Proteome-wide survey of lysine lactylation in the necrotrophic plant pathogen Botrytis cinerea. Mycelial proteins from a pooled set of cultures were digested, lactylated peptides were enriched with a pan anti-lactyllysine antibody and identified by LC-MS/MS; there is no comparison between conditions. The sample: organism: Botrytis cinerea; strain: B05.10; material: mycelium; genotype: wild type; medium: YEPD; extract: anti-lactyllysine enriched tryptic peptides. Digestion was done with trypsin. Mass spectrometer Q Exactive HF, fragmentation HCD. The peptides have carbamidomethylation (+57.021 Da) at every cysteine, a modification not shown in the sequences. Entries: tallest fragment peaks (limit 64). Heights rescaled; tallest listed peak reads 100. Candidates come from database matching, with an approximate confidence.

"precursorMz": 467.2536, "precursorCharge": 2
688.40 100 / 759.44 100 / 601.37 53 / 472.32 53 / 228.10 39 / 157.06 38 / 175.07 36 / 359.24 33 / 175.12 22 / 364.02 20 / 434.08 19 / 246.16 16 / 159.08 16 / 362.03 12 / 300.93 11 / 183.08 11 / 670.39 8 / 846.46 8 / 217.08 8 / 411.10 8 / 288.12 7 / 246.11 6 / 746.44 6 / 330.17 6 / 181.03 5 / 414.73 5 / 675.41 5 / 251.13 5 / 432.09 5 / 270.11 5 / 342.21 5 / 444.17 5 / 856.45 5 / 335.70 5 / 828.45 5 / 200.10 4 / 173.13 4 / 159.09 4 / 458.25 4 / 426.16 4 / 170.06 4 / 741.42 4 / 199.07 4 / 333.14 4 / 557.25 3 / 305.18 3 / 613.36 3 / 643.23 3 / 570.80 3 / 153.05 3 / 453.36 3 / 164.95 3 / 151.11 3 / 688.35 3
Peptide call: SSASEILAR - 99%
Modified residues: none; Mass error: -0.1 ppm; Explained intensity: 79%; Cleavages seen: 8 of 8; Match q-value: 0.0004; Precursor neutral mass: 932.493 Da; Residues whose order the peaks leave open: none
Assignments: b_2-H2O = 157.06 | internal SA = 159.08 | b_2 = 175.07 | y_1 = 175.12 | internal SE-H2O = 199.07 | internal SE = 217.08 | b_3-H2O = 228.10 | b_3 = 246.11 | y_2 = 246.16 | internal ASE-H2O = 270.11 | internal ASE = 288.12 | internal SEI = 330.17 | b_4 = 333.14 | y_6-H2O 2+ = 335.70 | y_3-NH3 = 342.21 | y_3 = 359.24 | y_8-H2O 2+ = 414.73 | b_5-H2O = 444.17 | p-H2O 2+ = 458.25 | y_4 = 472.32 | b_6-H2O = 557.25 | y_5 = 601.37 | y_6-H2O = 670.39 | b_7 = 688.35 | y_6 = 688.40 | y_7-H2O = 741.42 | y_7 = 759.44 | y_8-H2O = 828.45 | y_8 = 846.46